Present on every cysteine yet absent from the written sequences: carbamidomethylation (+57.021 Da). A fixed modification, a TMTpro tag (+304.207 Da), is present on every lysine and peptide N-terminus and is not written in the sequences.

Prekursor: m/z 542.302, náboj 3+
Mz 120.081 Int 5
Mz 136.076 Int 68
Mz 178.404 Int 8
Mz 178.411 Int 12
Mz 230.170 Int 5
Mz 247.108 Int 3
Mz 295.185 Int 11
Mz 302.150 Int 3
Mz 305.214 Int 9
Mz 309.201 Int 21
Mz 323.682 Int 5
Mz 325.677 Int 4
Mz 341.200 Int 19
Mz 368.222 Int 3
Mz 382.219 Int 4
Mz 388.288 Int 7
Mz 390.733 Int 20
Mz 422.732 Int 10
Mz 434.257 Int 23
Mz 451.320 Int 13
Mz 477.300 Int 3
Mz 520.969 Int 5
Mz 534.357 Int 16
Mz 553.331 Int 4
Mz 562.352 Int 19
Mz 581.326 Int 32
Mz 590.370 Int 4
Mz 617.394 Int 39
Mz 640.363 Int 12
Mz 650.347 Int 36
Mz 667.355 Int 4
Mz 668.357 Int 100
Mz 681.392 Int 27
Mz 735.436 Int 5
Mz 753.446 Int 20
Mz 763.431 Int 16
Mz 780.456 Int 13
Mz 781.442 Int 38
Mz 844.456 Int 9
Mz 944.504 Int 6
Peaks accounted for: imm(F) 120.081, imm(Y) 136.076, intact tag 305.214, y3-CH4SO^2+ 309.201, y3^2+ 341.200, y4-CH4SO^2+ 390.733, y4^2+ 422.732, b1 434.257, y1 451.320, precursor-CH4SO^3+ 520.969, y2 534.357, a2 553.331, b2 581.326, y3-CH4SO 617.394, a3 640.363, b3-H2O 650.347, b3 668.357, y3 681.392, a4 753.446, b4-H2O 763.431, y4-CH4SO 780.456, b4 781.442, y4 844.456, b5 944.504
Peptide: EFSIYM[Oxidation]T[Dehydrated]K
Probability correct: 90%
Formula: C63[13C]14H119N11[15N]4O20S
Matched intensity: 85%
Backbone bonds with an ion: 7 of 7
Source protein: Aspartate aminotransferase, mitochondrial (GOT2, P00505)
Taxon: Homo sapiens
Stretches of unproven order: none

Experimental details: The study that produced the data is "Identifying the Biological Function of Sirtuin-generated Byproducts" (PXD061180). Species of origin: Homo sapiens. Conditions of this sample: strain: HCT116; material: cell lysate; extract: soluble fraction after 48-58 °C heat gradient; multiplexed treatments: water control, O-acetyl-ADP-ribose, ADP-ribose, nicotinamide, NAD, AMP (1 mM each). The protease used was trypsin. Instrument: Orbitrap Fusion Lumos (fragmentation by HCD).